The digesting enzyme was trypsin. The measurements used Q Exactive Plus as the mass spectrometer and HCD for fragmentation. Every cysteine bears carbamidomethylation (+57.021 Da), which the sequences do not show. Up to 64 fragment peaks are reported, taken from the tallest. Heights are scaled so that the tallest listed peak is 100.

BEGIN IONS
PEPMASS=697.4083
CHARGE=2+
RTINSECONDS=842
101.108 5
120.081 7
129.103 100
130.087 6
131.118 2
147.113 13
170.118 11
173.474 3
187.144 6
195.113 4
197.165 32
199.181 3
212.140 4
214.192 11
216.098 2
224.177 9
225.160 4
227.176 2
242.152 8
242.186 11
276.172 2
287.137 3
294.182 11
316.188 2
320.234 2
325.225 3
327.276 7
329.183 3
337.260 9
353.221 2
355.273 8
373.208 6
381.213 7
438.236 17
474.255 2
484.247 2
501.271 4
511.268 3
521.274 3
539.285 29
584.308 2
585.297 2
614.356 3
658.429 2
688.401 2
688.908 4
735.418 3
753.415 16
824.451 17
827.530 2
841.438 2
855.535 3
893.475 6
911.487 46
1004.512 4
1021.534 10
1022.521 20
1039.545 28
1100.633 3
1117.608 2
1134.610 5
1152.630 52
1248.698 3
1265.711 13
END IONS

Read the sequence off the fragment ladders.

A neutral mass of 1392.802 Da follows from the precursor at m/z 697.4083 with charge 2+.

y fragments, read from the C-terminus, starting with one water and one proton (19.018):
y1 147.113: +128.095 = K
y2 294.182: +147.069 = F
y3 381.213: +87.031 = S
y4 438.236: +57.023 = G
y5 539.285: +101.049 = T
y ion 753.415: +214.130 = a gap, perhaps L/I + T
y ion 824.451: +71.036 = A
y ion 911.487: +87.036 = S
y ion 1039.545: +128.058 = Q
y ion 1152.630: +113.085 = L/I
y ion 1265.711: +113.081 = L/I
From the last y ion up to MH+: 128.10 = K

The b-ion series, read from the N-terminus, with a start of 1.007 (one proton):
b2 242.186: +241.179 = a gap, perhaps K + L/I
b3 355.273: +113.087 = L/I
b ion 855.535: +500.262 = an unread stretch
b ion 1100.633: +245.098 = a gap, perhaps M + N
Delta (MH+ - H2O - last b): 275.17 = a gap, perhaps F + K

What the steps support is KLLQSA[gap 214.130]TGSFK; they leave the rest open. L = Leu or Ile.

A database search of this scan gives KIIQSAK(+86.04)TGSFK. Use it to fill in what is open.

K(+86.04) accounts for the 214.130 gap (calc. 214.132).
Peptide mass: 1392.798 Da (calculated).

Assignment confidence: 90%
Peaks accounted for:
147.113 → y1+ +K
294.182 → y2+ +F
381.213 → y3+ +S
438.236 → y4+ +G
539.285 → y5+ +T
753.415 → y6+ +K(+86.04)
824.451 → y7+ +A
911.487 → y8+ +S
1039.545 → y9+ +Q
1152.630 → y10+ +I
1265.711 → y11+ +I
242.186 → b2+ +KI
355.273 → b3+ +I
855.535 → b7+
1100.633 → b10+ +TGS
129.103 → y1-H2O+
130.087 → y1-NH3+
276.172 → y2-H2O+
521.274 → y5-H2O+
893.475 → y8-H2O+
1021.534 → y9-H2O+
1022.521 → y9-NH3+
511.268 → y9-H2O++
1134.610 → y10-H2O+
1248.698 → y11-NH3+
224.177 → b2-H2O+
225.160 → b2-NH3+
337.260 → b3-H2O+
101.108 → a1+
214.192 → a2+
327.276 → a3+
688.401 → prec-H2O++
199.181 → II-CO internal
216.098 → QS internal
227.176 → II internal
242.152 → IQ internal
287.137 → QSA internal
316.188 → K(+86.04)T internal
329.183 → IQS internal
373.208 → SAK(+86.04) internal
474.255 → SAK(+86.04)T internal
501.271 → QSAK(+86.04) internal
120.081 → Imm-F
688.908 → prec-H2O++ iso1